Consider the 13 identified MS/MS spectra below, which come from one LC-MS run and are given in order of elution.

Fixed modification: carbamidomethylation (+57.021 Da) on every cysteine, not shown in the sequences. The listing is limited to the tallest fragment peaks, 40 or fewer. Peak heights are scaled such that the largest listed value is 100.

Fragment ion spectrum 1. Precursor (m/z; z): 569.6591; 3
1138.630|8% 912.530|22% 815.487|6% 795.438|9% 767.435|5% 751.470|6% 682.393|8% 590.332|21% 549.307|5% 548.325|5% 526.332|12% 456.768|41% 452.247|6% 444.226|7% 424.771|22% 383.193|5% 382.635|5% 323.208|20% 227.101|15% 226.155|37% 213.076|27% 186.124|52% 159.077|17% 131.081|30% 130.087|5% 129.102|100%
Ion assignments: {"590.33": "y5", "815.49": "y7 +PK", "912.53": "y8 +P", "456.77": "y8++", "1138.63": "y10 +PE", "682.39": "y12++ +PK", "159.08": "b2 +SA", "795.44": "b8", "129.10": "y1-H2O", "130.09": "y1-NH3", "526.33": "y5-CH4SO", "424.77": "y8-CH4SO++", "131.08": "a2", "548.33": "parent-CH4SO+++", "323.21": "int. PKP", "444.23": "int. KPAM(ox)", "452.25": "int. PKPE", "549.31": "int. PKPEP"}
Top candidate: SAGKPKPEPPKPAM(ox)KK
Assignment confidence: fairly confident, 90%
Other contenders: none in contention
Modified residues: oxidation on M14
Elemental formula: C76H131N21O21S
Taxon: Dreissena polymorpha

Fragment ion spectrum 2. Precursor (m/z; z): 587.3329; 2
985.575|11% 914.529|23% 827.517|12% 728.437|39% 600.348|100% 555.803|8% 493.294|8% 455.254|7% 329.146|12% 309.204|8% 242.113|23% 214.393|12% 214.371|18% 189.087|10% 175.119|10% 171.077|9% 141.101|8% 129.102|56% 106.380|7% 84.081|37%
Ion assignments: {"175.12": "y1 +R", "600.35": "y5", "728.44": "y6 +K", "827.52": "y7 +V", "914.53": "y8 +S", "985.58": "y9 +A", "493.29": "y9++", "189.09": "b2 +ST", "171.08": "b2-H2O", "242.11": "b3-H2O", "329.15": "b4-H2O", "84.08": "immonium K-NH3"}
Top candidate: STASVKPVTQR
Assignment confidence: confident, 99%
Other contenders: none in contention
Modified residues: none
Elemental formula: C49H88N16O17

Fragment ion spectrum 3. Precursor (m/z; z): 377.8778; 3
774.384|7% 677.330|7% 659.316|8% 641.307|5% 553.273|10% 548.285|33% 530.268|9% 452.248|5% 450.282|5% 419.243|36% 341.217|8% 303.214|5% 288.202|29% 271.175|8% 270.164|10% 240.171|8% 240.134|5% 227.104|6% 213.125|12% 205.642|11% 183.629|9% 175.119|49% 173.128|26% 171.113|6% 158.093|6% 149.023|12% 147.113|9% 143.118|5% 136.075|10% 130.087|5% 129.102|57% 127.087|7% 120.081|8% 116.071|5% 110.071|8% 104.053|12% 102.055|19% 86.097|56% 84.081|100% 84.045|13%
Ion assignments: {"175.12": "y1 +R", "288.20": "y2 +L", "419.24": "y3 +M", "548.29": "y4 +E", "677.33": "y5 +E", "774.38": "y6 +P", "129.10": "b2++ +KK", "158.09": "y1-NH3", "271.18": "y2-NH3", "659.32": "y5-H2O", "240.17": "b2-NH3", "341.22": "b3-NH3", "171.11": "b3-NH3++", "227.10": "int. PE", "84.05": "immonium E-H2O", "84.08": "immonium K-NH3", "86.10": "immonium L/I", "102.06": "immonium E", "104.05": "immonium M"}
Top candidate: KKTPEEMLR
Assignment confidence: confident, 99%
Other contenders: none in contention
Modified residues: none
Elemental formula: C48H86N14O15S
Taxon: Dreissena polymorpha

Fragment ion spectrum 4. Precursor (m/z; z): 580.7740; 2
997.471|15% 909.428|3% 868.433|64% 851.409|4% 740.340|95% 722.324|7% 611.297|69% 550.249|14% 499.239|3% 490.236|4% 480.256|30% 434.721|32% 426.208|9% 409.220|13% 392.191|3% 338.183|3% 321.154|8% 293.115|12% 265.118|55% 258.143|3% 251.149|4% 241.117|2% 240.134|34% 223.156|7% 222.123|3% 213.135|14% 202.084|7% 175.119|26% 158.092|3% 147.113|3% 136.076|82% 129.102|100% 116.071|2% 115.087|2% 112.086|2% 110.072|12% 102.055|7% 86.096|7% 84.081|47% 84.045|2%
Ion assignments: {"175.12": "y1 +R", "338.18": "y2 +Y", "409.22": "y3 +A", "480.26": "y4 +A", "611.30": "y5 +M", "740.34": "y6 +E", "868.43": "y7 +K", "434.72": "y7++", "997.47": "y8 +E", "499.24": "y8++", "293.12": "b2 +YE", "550.25": "b4 +KE", "158.09": "y1-NH3", "321.15": "y2-NH3", "392.19": "y3-NH3", "722.32": "y6-H2O", "851.41": "y7-NH3", "426.21": "y7-NH3++", "490.24": "y8-H2O++", "265.12": "a2", "240.13": "int. EK-H2O", "258.14": "int. EK", "84.05": "immonium E-H2O", "84.08": "immonium K-NH3", "102.06": "immonium E", "112.09": "immonium R-NH3", "136.08": "immonium Y"}
Top candidate: YEKEMAAYR
Assignment confidence: confident, 99%
Other contenders: none in contention
Modified residues: none
Elemental formula: C51H77N13O16S
Taxon: Dreissena polymorpha

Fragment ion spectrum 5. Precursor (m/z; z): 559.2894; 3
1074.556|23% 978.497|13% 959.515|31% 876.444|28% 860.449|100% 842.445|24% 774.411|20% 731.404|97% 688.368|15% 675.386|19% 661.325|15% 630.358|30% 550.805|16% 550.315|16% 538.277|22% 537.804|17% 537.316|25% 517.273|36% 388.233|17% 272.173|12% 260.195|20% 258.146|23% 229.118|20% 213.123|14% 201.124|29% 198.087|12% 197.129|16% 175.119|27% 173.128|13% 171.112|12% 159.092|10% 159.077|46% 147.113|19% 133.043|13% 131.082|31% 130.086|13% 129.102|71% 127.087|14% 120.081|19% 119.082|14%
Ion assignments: {"147.11": "y1 +K", "876.44": "y7", "1074.56": "y9 +PT", "774.41": "y13++", "129.10": "y1-H2O", "130.09": "y1-NH3", "133.04": "immonium C(cam)", "159.09": "immonium W"}
Top candidate: QLVTCPTSDVNKWK
Assignment confidence: fairly confident, 90%
Other contenders: none in contention
Modified residues: only the fixed ones
Elemental formula: C73H118N20O23S
Taxon: Dreissena polymorpha

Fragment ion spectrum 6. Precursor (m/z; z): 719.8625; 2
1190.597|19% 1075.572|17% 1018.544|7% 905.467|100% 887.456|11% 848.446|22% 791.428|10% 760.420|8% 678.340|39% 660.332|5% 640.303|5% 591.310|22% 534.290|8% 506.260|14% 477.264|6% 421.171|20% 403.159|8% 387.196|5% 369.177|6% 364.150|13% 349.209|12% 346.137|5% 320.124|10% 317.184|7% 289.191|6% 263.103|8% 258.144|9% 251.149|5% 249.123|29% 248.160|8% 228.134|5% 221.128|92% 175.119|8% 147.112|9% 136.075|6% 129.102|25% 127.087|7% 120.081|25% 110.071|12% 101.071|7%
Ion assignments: {"147.11": "y1 +K", "248.16": "y2 +T", "349.21": "y3 +T", "477.26": "y5 +GA", "534.29": "y6 +G", "591.31": "y7 +G", "678.34": "y8 +S", "791.43": "y9 +L", "848.45": "y10 +G", "905.47": "y11 +G", "1018.54": "y12 +I", "1075.57": "y13 +G", "1190.60": "y14 +D", "249.12": "b2 +TF", "364.15": "b3 +D", "421.17": "b4 +G", "129.10": "y1-H2O", "660.33": "y8-H2O", "887.46": "y11-H2O", "346.14": "b3-H2O", "403.16": "b4-H2O", "221.13": "a2", "228.13": "int. GIG", "258.14": "int. GLS", "263.10": "int. FD", "320.12": "int. FDG", "120.08": "immonium F"}
Top candidate: TFDGIGGLSGGGATTK
Assignment confidence: confident, 99%
Other contenders: none in contention
Modified residues: none
Elemental formula: C61H99N17O23
Taxon: Dreissena polymorpha

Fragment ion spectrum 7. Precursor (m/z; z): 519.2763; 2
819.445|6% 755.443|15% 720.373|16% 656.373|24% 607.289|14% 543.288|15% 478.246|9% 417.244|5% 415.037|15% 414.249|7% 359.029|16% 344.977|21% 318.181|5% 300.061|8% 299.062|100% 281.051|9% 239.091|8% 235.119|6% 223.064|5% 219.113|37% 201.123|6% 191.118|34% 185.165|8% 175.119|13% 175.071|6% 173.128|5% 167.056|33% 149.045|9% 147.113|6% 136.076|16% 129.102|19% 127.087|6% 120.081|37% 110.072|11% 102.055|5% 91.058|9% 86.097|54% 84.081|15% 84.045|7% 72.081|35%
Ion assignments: {"175.12": "y1 +R", "478.25": "y4 +VM(ox)G", "607.29": "y5 +E", "720.37": "y6 +L", "819.45": "y7 +V", "219.11": "b2 +AF", "318.18": "b3 +V", "414.25": "y4-CH4SO", "543.29": "y5-CH4SO", "656.37": "y6-CH4SO", "755.44": "y7-CH4SO", "191.12": "a2", "72.08": "immonium V", "84.05": "immonium E-H2O", "86.10": "immonium L/I", "102.06": "immonium E", "120.08": "immonium F"}
Top candidate: AFVLEVM(ox)GR
Assignment confidence: confident, 99%
Other contenders: none in contention
Modified residues: oxidation on M7
Elemental formula: C46H76N12O13S
Taxon: Dreissena polymorpha

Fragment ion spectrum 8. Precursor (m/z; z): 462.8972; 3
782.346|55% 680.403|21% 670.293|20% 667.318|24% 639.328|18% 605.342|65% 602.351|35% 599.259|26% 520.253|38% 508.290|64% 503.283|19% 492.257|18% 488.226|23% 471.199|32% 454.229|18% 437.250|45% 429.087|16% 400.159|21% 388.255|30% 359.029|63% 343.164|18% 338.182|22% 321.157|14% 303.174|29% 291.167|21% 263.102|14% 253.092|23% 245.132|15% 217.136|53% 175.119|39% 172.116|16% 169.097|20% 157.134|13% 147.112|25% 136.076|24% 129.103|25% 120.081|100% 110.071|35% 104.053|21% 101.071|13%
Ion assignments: {"175.12": "y1 +R", "338.18": "y2 +Y", "437.25": "y3 +V", "508.29": "y4 +A", "605.34": "y5 +P", "303.17": "y5++", "520.25": "b4", "667.32": "b5 +F", "782.35": "b6 +D", "321.16": "y2-NH3", "492.26": "a4", "639.33": "a5", "169.10": "int. PA", "263.10": "int. FD", "120.08": "immonium F", "136.08": "immonium Y"}
Top candidate: DRTFFDPAVYR
Assignment confidence: confident, 99%
Other contenders: none in contention
Modified residues: none
Elemental formula: C64H91N17O18
Taxon: Dreissena polymorpha

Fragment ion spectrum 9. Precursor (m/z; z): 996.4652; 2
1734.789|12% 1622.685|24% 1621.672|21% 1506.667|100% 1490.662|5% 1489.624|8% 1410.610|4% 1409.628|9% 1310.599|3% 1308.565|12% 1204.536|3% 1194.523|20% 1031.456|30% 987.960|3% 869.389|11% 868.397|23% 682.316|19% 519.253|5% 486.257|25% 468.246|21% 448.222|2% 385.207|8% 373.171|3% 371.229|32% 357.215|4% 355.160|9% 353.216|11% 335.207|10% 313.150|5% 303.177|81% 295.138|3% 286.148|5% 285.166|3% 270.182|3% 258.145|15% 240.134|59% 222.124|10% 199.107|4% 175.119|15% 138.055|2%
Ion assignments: {"175.12": "y1 +R", "303.18": "y2 +Q", "519.25": "y4 +TD", "682.32": "y5 +Y", "868.40": "y6 +W", "1031.46": "y7 +Y", "1194.52": "y8 +Y", "1308.57": "y9 +N", "1409.63": "y10 +T", "1506.67": "y11 +P", "1734.79": "y13 +ID", "258.15": "b2 +EK", "371.23": "b3 +I", "486.26": "b4 +D", "1310.60": "b10", "285.17": "y2-H2O", "286.15": "y2-NH3", "1489.62": "y11-NH3", "240.13": "b2-H2O", "353.22": "b3-H2O", "468.25": "b4-H2O", "987.96": "parent-NH3++", "199.11": "int. PT", "295.14": "int. PTN-H2O", "313.15": "int. PTN", "357.22": "int. KID"}
Top candidate: EKIDPTNYYWYTDQR
Assignment confidence: confident, 99%
Other contenders: none in contention
Modified residues: none
Elemental formula: C91H126N22O29
Taxon: Dreissena polymorpha

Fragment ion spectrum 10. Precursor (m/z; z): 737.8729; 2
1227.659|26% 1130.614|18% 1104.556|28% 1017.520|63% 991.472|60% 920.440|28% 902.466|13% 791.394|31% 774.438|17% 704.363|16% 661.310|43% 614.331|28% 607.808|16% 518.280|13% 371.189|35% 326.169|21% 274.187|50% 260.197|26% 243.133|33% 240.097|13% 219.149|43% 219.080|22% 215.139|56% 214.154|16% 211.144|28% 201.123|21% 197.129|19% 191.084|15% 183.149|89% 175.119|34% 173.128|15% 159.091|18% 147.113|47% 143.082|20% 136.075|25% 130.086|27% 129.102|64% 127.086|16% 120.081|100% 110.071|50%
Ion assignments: {"147.11": "y1 +K", "260.20": "y2 +L", "518.28": "y4 +EE", "704.36": "y5 +W", "791.39": "y6 +S", "920.44": "y7 +E", "991.47": "y8 +A", "1104.56": "y9 +L", "243.13": "b2 +LE", "371.19": "b3 +Q", "129.10": "y1-H2O", "130.09": "y1-NH3", "607.81": "y10-H2O++", "215.14": "a2", "159.09": "immonium W"}
Top candidate: LEQLAESWEELK
Assignment confidence: confident, 99%
Other contenders: none in contention
Modified residues: none
Elemental formula: C66H103N15O23

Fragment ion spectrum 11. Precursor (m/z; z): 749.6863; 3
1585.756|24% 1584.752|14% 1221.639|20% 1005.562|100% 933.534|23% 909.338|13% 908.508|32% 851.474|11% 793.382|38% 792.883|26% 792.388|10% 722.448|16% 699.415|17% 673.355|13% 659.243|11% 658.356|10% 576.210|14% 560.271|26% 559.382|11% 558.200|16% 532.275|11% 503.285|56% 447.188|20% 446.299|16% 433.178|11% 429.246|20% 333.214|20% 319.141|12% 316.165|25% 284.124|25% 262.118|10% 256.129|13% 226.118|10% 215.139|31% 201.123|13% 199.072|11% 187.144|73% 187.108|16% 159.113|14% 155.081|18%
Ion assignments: {"333.21": "y3 +SVK", "446.30": "y4 +I", "559.38": "y5 +L", "722.45": "y6 +Y", "908.51": "y8 +GE", "1005.56": "y9 +P", "503.29": "y9++", "1221.64": "y11 +SE", "576.21": "b6", "215.14": "y4-NH3++", "558.20": "b6-H2O", "659.24": "b7-H2O", "909.34": "b9-H2O", "155.08": "int. PG", "159.11": "int. SV-CO", "187.11": "int. SV", "201.12": "int. VT", "284.12": "int. EPG", "447.19": "int. PGEY", "560.27": "int. PGEYL", "673.36": "int. PGEYLI"}
Top candidate: DGSCGVTYSVSEPGEYLISVK
Assignment confidence: fairly confident, 90%
Other contenders: none in contention
Modified residues: only the fixed ones
Elemental formula: C97H151N23O36S
Taxon: Dreissena polymorpha

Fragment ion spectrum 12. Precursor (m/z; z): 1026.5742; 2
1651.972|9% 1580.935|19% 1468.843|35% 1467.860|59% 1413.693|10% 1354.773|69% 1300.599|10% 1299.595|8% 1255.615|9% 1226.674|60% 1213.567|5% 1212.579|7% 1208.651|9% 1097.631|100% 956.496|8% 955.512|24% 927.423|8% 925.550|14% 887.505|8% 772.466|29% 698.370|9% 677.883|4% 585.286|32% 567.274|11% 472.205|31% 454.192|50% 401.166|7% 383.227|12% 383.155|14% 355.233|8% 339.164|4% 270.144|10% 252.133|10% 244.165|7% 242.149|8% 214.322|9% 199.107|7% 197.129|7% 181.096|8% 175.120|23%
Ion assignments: {"175.12": "y1 +R", "772.47": "y7", "887.51": "y8 +D", "1097.63": "y10 +PI", "1226.67": "y11 +E", "1354.77": "y12 +K", "677.88": "y12++", "1467.86": "y13 +I", "1580.94": "y14 +I", "1651.97": "y15 +A", "925.55": "y17++ +PT", "401.17": "b4", "472.21": "b5 +A", "585.29": "b6 +I", "698.37": "b7 +I", "955.51": "b9 +KE", "1208.65": "y11-H2O", "383.16": "b4-H2O", "454.19": "b5-H2O", "567.27": "b6-H2O", "181.10": "int. PT-H2O", "199.11": "int. PT", "252.13": "int. PTA-H2O", "270.14": "int. PTA", "383.23": "int. PTAI"}
Top candidate: DSPTAIIKEPIDIISGINR
Assignment confidence: confident, 99%
Other contenders: none in contention
Modified residues: none
Elemental formula: C90H154N24O30
Taxon: Dreissena polymorpha

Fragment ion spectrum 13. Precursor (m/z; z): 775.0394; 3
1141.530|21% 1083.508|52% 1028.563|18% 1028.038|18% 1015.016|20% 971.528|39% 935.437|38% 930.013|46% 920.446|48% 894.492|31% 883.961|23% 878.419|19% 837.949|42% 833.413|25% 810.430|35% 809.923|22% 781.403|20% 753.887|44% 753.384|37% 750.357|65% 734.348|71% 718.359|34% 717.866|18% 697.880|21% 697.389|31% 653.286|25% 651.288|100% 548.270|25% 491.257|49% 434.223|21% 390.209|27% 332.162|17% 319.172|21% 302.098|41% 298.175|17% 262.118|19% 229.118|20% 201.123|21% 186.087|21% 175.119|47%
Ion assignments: {"434.22": "y4", "548.27": "y5 +N", "734.35": "y6 +W", "833.41": "y7 +V", "920.45": "y8 +S", "1083.51": "y9 +Y", "1141.53": "b10"}
Top candidate: LGYFVNAFNDVYSVWNASEK
Assignment confidence: fairly confident, 90%
Other contenders: none in contention
Modified residues: none
Elemental formula: C109H151N25O32
Taxon: Dreissena polymorpha

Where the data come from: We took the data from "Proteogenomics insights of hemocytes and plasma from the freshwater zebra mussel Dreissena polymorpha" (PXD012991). In terms of species, the sample is from Dreissena polymorpha. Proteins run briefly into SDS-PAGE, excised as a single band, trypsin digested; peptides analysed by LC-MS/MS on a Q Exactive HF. Digest: trypsin.